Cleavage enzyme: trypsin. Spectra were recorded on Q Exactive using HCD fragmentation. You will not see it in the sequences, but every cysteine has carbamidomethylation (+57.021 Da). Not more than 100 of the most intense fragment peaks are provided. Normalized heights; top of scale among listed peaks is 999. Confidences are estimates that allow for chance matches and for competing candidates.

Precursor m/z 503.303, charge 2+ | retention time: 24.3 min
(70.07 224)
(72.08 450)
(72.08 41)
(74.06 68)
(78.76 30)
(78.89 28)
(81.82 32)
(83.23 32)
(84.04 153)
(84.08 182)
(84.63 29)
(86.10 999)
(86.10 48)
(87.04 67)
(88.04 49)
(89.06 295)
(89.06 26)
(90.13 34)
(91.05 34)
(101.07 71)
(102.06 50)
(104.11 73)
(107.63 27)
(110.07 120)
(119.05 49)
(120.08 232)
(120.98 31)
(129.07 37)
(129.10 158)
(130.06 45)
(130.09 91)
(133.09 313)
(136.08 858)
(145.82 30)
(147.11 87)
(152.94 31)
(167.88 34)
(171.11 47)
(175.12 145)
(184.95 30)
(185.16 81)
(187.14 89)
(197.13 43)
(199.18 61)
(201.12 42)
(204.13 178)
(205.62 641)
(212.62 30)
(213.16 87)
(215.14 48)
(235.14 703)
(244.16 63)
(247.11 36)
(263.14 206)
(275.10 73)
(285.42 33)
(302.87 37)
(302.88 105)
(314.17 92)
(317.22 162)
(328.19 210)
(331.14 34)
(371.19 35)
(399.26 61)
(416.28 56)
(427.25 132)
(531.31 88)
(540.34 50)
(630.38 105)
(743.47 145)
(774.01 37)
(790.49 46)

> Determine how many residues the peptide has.
A total of 9 residues.

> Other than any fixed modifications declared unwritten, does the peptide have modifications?
No.

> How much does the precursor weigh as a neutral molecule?
Computed: 1004.591 Da. Method: (m/z − 1.00728) × 2.

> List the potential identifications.
* YVIVDVIGK, confident

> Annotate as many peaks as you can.
| m/z | ion |
|---|---|
| 72.08 | immonium V |
| 84.08 | immonium K-NH3 |
| 86.10 | immonium L/I |
| 88.04 | immonium D |
| 129.10 | y1-H2O |
| 130.09 | y1-NH3 |
| 136.08 | immonium Y |
| 147.11 | y1 |
| 171.11 | IG internal |
| 185.16 | VI-CO internal |
| 204.13 | y2 |
| 213.16 | VI internal |
| 235.14 | a2 |
| 263.14 | b2 |
| 314.17 | VDV internal |
| 317.22 | y3 |
| 328.19 | IVD internal |
| 399.26 | y4-NH3 |
| 416.28 | y4 |
| 427.25 | VIVD internal |
| 531.31 | y5 |
| 630.38 | y6 |
| 743.47 | y7 |

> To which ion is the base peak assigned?
Identity of m/z 86.10: immonium L/I - the immonium ion of leucine or isoleucine.